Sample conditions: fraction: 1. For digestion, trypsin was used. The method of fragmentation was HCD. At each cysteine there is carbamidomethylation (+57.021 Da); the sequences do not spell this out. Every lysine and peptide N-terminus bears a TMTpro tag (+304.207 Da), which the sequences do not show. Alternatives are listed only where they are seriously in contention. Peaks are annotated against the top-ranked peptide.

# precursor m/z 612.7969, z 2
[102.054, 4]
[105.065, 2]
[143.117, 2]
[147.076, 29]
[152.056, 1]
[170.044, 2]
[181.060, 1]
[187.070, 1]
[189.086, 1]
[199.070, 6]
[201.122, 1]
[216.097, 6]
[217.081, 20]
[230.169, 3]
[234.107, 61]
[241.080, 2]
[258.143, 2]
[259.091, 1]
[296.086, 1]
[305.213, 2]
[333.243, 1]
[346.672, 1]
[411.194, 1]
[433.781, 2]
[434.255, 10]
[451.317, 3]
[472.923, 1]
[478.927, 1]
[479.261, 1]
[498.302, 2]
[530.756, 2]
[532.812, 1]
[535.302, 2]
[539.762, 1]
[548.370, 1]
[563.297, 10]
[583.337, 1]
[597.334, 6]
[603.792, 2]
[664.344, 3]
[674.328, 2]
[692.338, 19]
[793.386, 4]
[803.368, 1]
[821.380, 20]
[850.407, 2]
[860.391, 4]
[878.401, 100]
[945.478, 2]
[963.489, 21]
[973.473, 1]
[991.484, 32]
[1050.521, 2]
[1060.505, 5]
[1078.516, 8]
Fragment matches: 147.076 -> y1 +Q | 234.107 -> y2 +S | 434.255 -> b1 +E | 563.297 -> b2 +E | 692.338 -> b3 +E | 821.380 -> b4 +E | 878.401 -> b5 +G | 991.484 -> b6 +I | 1078.516 -> b7 +S | 216.097 -> y2-H2O | 217.081 -> y2-NH3 | 674.328 -> b3-H2O | 803.368 -> b4-H2O | 860.391 -> b5-H2O | 973.473 -> b6-H2O | 1060.505 -> b7-H2O | 535.302 -> a2 | 664.344 -> a3 | 793.386 -> a4 | 850.407 -> a5 | 963.489 -> a6 | 1050.521 -> a7 | 603.792 -> p-H2O^2 | 187.070 -> EG internal | 201.122 -> IS internal | 241.080 -> EE-H2O internal | 258.143 -> GIS internal | 259.091 -> EE internal | 102.054 -> imm(E) | 305.213 -> tag ion
Suggested sequence: EEEEGISQ, 0.50; or EEEEGLSQ, 0.50